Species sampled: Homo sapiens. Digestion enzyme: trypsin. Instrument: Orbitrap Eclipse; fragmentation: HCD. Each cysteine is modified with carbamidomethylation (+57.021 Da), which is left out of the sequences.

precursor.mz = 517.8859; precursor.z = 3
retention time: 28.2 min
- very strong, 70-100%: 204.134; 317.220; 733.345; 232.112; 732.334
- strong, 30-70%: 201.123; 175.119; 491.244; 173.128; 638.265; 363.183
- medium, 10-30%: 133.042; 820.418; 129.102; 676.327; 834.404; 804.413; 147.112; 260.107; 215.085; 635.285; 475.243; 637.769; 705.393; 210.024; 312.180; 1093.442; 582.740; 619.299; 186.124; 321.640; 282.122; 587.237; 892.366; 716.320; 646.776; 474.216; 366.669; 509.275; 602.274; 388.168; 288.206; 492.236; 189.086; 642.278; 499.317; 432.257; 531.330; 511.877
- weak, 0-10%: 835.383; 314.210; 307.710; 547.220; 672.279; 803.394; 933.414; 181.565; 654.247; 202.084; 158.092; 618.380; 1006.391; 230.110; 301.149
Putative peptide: CVQASNCPCYHR - 0.90
PTMs: only the fixed ones
Molecular formula: C61H94N22O20S3
Calculated mass: 1550.6177 Da
Precursor mass error: +11.7 ppm
Matched intensity: 35%
From protein: Mucin-5AC (MUC5AC, P98088)
Residues: 755-766
Stretches of unproven order: C1-V2
Ions assigned: a1 133.042, y1-NH3 158.092, y1 175.119, a2 232.112, b2 260.107, y2 312.180, y5^2 366.669, b3 388.168, y3 475.243, prec-H2O^3 511.877, y8^2 547.220, y9^2 582.740, y4 635.285, y10-H2O^2 637.769, y10-NH3^2 638.265, b6-H2O 642.278, y10^2 646.776, y5 732.334, y6 892.366, y7 1006.391, y8 1093.442